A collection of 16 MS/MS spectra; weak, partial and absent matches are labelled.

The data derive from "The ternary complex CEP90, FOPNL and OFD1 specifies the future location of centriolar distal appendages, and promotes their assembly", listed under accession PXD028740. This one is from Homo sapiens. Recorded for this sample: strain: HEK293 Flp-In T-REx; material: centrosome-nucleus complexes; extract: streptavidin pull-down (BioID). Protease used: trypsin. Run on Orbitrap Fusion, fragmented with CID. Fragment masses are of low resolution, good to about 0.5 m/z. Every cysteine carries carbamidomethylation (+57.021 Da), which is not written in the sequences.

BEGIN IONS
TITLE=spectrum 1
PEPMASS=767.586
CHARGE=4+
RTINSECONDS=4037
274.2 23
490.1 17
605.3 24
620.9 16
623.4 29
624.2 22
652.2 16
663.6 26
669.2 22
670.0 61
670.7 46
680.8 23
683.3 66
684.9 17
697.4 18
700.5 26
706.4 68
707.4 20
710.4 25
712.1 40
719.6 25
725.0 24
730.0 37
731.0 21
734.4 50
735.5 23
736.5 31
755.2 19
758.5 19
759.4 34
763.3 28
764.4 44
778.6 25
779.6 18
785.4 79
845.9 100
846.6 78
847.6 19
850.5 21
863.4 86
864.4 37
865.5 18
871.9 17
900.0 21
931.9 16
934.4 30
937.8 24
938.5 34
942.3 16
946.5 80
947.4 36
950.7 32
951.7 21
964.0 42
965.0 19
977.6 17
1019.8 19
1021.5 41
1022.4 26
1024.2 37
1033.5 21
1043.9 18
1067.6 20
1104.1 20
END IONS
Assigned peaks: y(2) (274.2); y(4) (490.1); y(5) (605.3); b(19)+++ (683.3); b(20)+++ (712.1); y(6) (734.4); y(6) 13C (735.5); parent-H2O++++ (763.3); y(23)+++ (850.5); y(7) (863.4); y(7) 13C (864.4); b(16)++ (871.9); y(8) (934.4); b(18)++ (950.7); y(9) (1021.5); y(9) 13C (1022.4); b(19)++ (1024.2); b(20)++ (1067.6)
Top hit: AGQDM(+15.99)GLEHGFEKPLDSAM(+15.99)SAEEDTDVR
Reliability: 90%
Matched intensity: 30% | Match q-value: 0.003 | Species: Homo sapiens

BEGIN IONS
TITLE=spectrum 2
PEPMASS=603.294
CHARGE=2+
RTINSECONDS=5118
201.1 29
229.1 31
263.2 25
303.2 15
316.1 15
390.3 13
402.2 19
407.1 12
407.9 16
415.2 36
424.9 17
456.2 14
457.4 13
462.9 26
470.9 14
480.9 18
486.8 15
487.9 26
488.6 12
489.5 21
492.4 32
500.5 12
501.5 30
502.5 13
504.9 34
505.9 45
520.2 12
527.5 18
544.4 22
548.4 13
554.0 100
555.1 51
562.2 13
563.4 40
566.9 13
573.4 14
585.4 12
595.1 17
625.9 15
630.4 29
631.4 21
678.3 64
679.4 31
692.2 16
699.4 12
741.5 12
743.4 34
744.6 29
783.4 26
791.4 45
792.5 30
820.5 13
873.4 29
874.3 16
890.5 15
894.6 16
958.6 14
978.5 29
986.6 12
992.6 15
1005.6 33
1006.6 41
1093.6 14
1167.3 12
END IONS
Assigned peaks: a(2) (201.1); b(2) (229.1); b(3) (415.2); y(8)++ (489.5); y(4) (492.4); y(5) (563.4); y(6) (678.3); y(6) 13C (679.4); y(7) (791.4)
Top hit: LDWLDAETSR
Reliability: 99%
Matched intensity: 22% | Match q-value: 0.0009 | Species: Homo sapiens

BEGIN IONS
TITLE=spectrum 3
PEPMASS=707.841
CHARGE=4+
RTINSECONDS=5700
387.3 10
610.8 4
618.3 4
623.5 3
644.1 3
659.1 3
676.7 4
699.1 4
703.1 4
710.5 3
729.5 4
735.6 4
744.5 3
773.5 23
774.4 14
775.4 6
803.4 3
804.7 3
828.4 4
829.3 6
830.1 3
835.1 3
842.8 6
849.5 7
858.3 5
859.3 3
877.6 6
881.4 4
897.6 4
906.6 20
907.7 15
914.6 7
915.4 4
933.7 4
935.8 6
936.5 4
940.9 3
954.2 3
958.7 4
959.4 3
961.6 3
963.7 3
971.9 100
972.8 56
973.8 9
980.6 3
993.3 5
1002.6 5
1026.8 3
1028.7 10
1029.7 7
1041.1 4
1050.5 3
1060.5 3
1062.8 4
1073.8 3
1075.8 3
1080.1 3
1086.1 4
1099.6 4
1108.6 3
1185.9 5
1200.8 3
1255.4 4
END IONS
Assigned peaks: y(7)++ (387.3); b(6) (618.3); y(7) (773.5); y(7) 13C (774.4); b(8) (828.4); b(16)++ (906.6); b(9) (959.4); b(17)++ (971.9); b(18)++ (1028.7)
Top hit: KDSDDGPIMWVRPGEQMIPVADM(+15.99)PK
Reliability: 90%
Matched intensity: 40% | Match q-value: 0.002 | Species: Homo sapiens

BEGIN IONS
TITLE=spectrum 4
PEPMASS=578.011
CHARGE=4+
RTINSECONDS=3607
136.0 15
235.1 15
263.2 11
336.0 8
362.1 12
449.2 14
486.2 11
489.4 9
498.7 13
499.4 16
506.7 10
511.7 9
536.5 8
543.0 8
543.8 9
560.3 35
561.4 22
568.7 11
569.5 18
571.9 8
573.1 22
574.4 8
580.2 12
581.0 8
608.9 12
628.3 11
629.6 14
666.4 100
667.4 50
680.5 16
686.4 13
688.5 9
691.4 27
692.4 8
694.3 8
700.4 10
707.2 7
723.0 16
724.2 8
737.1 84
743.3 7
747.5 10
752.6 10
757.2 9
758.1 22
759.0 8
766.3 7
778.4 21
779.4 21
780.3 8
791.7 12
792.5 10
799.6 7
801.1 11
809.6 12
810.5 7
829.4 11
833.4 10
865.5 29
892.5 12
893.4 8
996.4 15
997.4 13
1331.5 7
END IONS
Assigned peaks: immonium Y (136.0); y(3) (362.1); y(4) (449.2); b(8)++ (498.7); y(5)-H2O (560.3); b(9)++ (580.2); b(10)++ (608.9); b(11)++ (666.4); y(6) (691.4); y(6) 13C (692.4); b(12)++ (723.0); b(13)++ (766.3); y(7) (778.4); b(7) (833.4); y(8) (865.5); b(8) (996.4); b(11) (1331.5)
Top hit: KHSSDDYYYGDISSLESSQK
Reliability: 99%
Matched intensity: 36% | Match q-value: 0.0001 | Species: Homo sapiens

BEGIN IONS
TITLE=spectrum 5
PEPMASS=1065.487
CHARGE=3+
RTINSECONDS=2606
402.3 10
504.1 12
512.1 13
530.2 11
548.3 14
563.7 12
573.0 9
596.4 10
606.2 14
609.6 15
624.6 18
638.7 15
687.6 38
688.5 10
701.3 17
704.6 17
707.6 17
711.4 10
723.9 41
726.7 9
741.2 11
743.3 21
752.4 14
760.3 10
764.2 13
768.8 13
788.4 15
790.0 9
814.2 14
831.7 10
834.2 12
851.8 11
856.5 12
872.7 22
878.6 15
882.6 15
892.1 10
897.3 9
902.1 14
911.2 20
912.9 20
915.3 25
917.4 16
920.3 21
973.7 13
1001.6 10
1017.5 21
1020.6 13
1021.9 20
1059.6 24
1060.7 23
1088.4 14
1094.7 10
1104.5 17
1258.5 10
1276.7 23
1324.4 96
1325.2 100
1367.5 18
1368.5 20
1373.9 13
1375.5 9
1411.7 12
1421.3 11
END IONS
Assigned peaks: b(7)-H2O (530.2); b(7) (548.3); y(15)++ or b(24)+++ (687.6); y(19)++ (851.8); b(21)++ (911.2); y(22)++ (1017.5); y(11) (1020.6); parent-H2O+++ (1059.6); y(24)++ (1104.5); b(15) (1258.5); y(29)++ (1324.4)
Top hit: AGSSASSPPSASSSPHPSAAVPAADPADSASGSSNK
Reliability: 90%
Matched intensity: 24% | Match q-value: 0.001 | Species: Homo sapiens

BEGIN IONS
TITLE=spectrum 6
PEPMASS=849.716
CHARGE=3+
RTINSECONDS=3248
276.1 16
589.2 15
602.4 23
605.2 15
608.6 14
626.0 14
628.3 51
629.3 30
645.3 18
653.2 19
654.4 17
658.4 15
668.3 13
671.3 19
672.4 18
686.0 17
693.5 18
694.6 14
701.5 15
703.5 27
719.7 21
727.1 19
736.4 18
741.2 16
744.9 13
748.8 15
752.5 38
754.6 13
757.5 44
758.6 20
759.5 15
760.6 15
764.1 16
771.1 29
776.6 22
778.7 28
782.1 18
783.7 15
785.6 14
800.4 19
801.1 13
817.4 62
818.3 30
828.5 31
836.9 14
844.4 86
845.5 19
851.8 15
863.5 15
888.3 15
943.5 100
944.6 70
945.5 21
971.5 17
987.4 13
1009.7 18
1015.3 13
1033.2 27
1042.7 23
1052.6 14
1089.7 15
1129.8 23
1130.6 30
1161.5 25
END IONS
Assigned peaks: y(2) (276.1); b(6) (602.4); y(6) (628.3); b(12)++ (645.3); b(7)-H2O (671.3); y(7) (757.5); y(7) 13C (758.6); b(8)-NH3 (800.4); b(8) (817.4); b(8) 13C (818.3); y(8) (828.5); y(9) (943.5); y(9) 13C (944.6); y(10) (1042.7); y(11) (1129.8); b(11) (1161.5)
Top hit: DSPSNTSQSEQQESVDAEGPVVEK
Reliability: 90%
Matched intensity: 38% | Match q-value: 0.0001 | Species: Homo sapiens

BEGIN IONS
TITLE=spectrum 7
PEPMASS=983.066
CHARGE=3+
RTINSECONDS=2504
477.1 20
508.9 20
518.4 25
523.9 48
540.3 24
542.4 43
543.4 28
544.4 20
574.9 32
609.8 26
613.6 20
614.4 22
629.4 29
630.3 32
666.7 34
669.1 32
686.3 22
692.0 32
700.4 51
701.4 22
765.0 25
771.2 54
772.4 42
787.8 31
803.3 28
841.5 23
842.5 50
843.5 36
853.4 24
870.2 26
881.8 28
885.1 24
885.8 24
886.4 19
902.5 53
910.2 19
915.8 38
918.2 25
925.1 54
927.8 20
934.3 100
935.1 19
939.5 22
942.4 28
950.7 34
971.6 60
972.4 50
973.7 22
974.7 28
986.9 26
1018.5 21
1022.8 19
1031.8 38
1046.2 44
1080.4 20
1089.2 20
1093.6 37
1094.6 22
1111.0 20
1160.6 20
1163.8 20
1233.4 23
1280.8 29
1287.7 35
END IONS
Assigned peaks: b(8)++ (523.9); b(14)++ (803.3); b(7) (886.4); b(16)++ (902.5); y(17)++ (915.8); y(19)++ (1031.8); y(23)++ (1280.8)
Top hit: CKVCHNSCASCSGPTPSHCTACSPPK
Reliability: 90%
Matched intensity: 13% | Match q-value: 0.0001 | Species: Homo sapiens

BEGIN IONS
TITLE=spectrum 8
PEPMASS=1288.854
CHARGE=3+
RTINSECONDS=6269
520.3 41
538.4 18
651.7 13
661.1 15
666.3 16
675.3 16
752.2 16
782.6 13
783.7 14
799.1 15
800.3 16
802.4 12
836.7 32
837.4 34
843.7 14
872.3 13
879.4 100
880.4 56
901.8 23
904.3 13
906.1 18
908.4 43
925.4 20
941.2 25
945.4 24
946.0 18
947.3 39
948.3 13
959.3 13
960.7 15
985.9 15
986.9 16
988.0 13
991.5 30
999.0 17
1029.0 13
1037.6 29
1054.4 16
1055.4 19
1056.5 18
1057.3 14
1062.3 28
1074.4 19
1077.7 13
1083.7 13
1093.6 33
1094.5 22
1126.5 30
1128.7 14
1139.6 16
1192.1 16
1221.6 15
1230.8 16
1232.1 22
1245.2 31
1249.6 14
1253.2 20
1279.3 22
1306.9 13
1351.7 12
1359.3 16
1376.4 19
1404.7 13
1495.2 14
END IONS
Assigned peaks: y(7) (837.4); b(8) (879.4); b(8) 13C (880.4); y(8) (908.4); y(9) (1055.4); y(10) (1126.5)
Top hit: EETPPPVEPEEEEDTEDAGLDDWEAM(+15.99)ASDEETEK
Reliability: 60%

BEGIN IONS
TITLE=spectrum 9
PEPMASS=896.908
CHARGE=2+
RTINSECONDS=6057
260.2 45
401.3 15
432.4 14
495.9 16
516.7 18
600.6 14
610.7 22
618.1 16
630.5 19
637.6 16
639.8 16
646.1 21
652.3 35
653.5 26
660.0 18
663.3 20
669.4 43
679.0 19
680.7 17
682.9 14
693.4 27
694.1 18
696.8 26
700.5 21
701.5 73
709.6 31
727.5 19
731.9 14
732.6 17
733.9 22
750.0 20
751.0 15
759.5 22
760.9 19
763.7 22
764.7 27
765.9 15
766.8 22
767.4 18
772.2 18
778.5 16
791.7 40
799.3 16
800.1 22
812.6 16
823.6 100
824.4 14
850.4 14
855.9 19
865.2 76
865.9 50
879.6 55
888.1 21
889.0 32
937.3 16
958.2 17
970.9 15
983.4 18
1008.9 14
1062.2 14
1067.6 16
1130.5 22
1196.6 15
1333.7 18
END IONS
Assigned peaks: y(2) (260.2); y(4) (432.4); b(6) (663.3); y(14)++ (823.6); parent-H2O++ (888.1); y(8) (983.4); b(9)-H2O (1067.6); y(9) (1130.5); b(10)-H2O (1196.6)
Top hit: FPSETTFM(+15.99)QEFGDLK
Reliability: 90%
Matched intensity: 17% | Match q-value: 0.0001 | Species: Homo sapiens

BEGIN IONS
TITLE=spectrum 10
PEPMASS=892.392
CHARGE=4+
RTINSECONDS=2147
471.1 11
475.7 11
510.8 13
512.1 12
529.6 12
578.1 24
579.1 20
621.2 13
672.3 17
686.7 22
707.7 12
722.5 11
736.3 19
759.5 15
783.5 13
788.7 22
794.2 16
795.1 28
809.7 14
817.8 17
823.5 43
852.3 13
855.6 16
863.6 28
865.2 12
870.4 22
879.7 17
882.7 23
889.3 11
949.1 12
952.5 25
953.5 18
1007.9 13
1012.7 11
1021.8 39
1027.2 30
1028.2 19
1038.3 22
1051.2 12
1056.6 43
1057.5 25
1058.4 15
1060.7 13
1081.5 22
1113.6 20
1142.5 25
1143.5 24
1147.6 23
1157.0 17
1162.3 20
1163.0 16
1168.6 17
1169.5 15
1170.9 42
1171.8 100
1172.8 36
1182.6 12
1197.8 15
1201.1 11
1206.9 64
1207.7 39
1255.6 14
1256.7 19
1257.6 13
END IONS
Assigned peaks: y(5) (621.2); y(6) (736.3); b(10)-H2O (783.5); y(7) (823.5); b(20)++ (863.6); b(11)-H2O (870.4); y(8) (952.5); y(8) 13C (953.5); b(13) (1056.6); b(13) 13C (1057.5); y(9) (1081.5); y(21)++ (1142.5); y(10) (1168.6); y(10) 13C (1169.5); y(22)++ (1170.9); y(23)++ (1206.9); y(11) (1255.6)
Top hit: AGTATSPAGSSPAVAGGTQRPAEDSSSSEESDSEEEK
Reliability: 90%
Matched intensity: 33% | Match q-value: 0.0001 | Species: Homo sapiens

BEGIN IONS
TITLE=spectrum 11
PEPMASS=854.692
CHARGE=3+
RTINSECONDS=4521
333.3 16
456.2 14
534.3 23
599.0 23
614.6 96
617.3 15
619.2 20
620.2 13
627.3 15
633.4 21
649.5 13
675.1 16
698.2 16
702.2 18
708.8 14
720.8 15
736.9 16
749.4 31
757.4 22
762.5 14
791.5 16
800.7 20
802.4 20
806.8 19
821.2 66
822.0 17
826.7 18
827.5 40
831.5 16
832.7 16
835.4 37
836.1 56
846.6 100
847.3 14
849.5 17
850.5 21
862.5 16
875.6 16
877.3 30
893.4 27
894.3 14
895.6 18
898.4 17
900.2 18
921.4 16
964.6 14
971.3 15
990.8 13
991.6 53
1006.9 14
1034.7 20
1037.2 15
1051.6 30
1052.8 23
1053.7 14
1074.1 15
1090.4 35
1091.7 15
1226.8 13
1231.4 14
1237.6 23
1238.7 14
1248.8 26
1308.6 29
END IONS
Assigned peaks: y(3) (333.3); b(6) (617.3); y(6) (633.4); y(7) (762.5); y(8)-H2O (831.5); y(15)++ (835.4); y(8) (849.5); b(8) (893.4); b(8) 13C (894.3); y(16)++ (900.2); y(9) or y(17)-H2O++ (964.6); y(10) (1051.6); y(10) 13C (1052.8)
Top hit: ETDEAAFEPDYNESDSESNVSVK
Reliability: 90%
Matched intensity: 18% | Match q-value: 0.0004 | Species: Homo sapiens

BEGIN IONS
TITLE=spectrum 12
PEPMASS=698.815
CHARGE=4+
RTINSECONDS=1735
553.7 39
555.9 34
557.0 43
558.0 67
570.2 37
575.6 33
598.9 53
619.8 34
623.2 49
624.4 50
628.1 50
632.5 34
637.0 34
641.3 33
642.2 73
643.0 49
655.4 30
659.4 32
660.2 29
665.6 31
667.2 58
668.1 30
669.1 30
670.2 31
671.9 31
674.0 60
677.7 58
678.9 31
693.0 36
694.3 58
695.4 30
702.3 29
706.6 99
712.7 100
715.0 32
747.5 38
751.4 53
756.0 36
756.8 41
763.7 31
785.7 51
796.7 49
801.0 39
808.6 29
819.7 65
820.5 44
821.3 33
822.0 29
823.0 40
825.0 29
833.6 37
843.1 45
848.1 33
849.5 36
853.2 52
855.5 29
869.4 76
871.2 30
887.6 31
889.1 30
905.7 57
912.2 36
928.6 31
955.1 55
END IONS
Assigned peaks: y(6) (694.3); y(6) 13C (695.4); y(7) (751.4)
Top hit: QEDGTQPQVNGQQVGCVTDGHHASSR
Reliability: 90%
Matched intensity: 5% | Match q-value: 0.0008 | Species: Homo sapiens

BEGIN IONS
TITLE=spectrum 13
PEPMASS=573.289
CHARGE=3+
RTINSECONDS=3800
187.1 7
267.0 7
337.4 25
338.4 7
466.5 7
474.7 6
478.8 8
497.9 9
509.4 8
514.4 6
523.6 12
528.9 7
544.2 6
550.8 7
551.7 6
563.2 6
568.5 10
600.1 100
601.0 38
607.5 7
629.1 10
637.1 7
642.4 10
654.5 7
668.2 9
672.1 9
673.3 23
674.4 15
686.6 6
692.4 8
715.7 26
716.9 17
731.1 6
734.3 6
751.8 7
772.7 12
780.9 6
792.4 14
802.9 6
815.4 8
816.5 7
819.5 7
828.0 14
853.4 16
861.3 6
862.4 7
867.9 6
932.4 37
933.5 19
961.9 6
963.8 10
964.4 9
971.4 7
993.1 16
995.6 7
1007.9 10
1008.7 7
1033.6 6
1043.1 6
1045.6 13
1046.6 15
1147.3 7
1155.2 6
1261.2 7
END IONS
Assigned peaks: y(7)++ (337.4); b(9)-H2O++ (514.4); b(9)++ (523.6); b(11)++ (600.1); b(5) (607.5); y(7) (673.3); y(13)++ (715.7); b(15)++ (772.7); b(7) (819.5); b(8) (932.4); b(8) 13C (933.5); b(9) (1045.6)
Top hit: DTAYRDPLIPGAGSER
Reliability: 98%
Matched intensity: 38% | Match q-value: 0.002 | Species: Homo sapiens

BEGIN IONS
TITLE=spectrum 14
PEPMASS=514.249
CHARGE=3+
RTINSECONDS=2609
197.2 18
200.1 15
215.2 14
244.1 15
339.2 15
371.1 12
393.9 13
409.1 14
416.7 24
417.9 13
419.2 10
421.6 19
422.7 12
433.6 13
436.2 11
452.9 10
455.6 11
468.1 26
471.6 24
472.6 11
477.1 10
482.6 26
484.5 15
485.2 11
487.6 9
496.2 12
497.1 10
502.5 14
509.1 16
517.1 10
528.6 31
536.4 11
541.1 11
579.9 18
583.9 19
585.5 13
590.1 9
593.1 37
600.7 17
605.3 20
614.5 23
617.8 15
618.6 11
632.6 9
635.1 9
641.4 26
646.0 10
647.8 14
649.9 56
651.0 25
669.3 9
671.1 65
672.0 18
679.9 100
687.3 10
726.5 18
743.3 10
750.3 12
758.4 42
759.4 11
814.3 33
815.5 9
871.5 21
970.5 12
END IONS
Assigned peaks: a(2) (215.2); b(3)-H2O (339.2); y(7)++ or y(11)+++ (471.6); y(3) (485.2); y(8)++ or b(9)++ (528.6); y(9)++ (593.1); y(10)++ (649.9); y(5) (743.3); y(6) (814.3)
Top hit: ELNELKAEEM(+15.99)YR
Reliability: 99%
Matched intensity: 19% | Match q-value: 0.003 | Species: Homo sapiens

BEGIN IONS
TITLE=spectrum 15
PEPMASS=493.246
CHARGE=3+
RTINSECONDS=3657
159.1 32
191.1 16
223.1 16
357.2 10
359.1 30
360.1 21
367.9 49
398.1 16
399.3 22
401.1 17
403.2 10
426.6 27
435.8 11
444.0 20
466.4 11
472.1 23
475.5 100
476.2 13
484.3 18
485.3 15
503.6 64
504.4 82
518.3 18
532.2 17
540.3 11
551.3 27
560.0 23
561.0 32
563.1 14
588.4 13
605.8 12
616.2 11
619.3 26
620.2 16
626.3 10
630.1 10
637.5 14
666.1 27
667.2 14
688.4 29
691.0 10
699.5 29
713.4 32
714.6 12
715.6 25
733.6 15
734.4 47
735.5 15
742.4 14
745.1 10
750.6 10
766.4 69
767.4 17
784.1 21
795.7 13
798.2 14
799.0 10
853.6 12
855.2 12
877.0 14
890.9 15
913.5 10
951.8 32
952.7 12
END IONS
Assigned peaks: immonium W (159.1); b(3) (359.1); y(7)++ (398.1); y(8)++ (426.6); b(4) (472.1); y(9)++ (475.5); y(10)++ (503.6); y(5) (551.3); b(6) (626.3)
Top hit: DGWLGPGPM(+15.99)PAVHK
Reliability: 99%
Matched intensity: 23% | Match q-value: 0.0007 | Species: Homo sapiens

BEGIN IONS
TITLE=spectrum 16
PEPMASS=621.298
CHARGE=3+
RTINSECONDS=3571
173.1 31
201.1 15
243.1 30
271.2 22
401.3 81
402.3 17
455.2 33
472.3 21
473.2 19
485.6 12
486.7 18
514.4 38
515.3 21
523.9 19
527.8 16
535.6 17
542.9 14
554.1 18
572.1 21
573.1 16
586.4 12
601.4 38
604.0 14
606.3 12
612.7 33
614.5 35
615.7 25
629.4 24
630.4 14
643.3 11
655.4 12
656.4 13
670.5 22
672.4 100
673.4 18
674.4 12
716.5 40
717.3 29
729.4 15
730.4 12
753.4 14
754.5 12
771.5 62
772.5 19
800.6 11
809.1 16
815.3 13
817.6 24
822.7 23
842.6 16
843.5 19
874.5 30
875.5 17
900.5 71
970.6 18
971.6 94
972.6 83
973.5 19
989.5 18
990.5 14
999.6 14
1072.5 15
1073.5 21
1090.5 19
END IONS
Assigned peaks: a(2) (173.1); b(2) (201.1); y(3) (401.3); y(3) 13C (402.3); y(4) (514.4); y(5) (629.4); b(7)-NH3 (656.4); y(6) (716.5); y(7) (817.6); y(8) (874.5); y(8) 13C (875.5); y(9) (989.5); y(9) 13C (990.5); y(10)-NH3 (1073.5); y(10) (1090.5)
Top hit: SLSAEQGVTDGTSDIPER
Reliability: 99%
Matched intensity: 25% | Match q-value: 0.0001 | Species: Homo sapiens